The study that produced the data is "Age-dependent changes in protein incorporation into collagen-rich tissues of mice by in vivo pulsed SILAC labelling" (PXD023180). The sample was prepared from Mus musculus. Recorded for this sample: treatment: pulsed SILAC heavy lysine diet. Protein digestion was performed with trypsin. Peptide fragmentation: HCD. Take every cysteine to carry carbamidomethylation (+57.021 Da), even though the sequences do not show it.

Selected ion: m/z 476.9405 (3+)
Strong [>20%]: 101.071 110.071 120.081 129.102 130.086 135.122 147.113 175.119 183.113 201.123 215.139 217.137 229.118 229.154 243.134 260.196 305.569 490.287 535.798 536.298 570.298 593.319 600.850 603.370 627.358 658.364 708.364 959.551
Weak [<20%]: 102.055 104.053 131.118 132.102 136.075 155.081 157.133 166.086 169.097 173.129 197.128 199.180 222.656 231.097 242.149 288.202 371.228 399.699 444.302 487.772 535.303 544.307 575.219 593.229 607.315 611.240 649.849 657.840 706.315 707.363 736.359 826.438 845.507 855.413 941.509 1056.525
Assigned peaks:
147.113	y1 +K
260.196	y2 +I
490.287	y4 +TE
603.370	y5 +I
845.507	y7 +NK
959.551	y8 +N
544.307	y9^2 +Q
600.850	y10^2 +L
658.364	y11^2 +D
229.118	b2 +LD
826.438	b7
129.102	y1-H2O
130.086	y1-NH3
371.228	y3-H2O
535.303	y9-H2O^2
535.798	y9-NH3^2
649.849	y11-NH3^2
201.123	a2
101.071	Q immonium
102.055	E immonium
Candidate peptides: {"LDLQNNKITEIK": "99%"}
Chemical formula: C62H109N17O21; Error: +0.9 ppm; Share of listed intensity explained: 45%; Backbone bonds with an ion: 9 of 11; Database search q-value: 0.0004; Precursor neutral mass: 1427.800 Da; Cleavage: one end was not made by the enzyme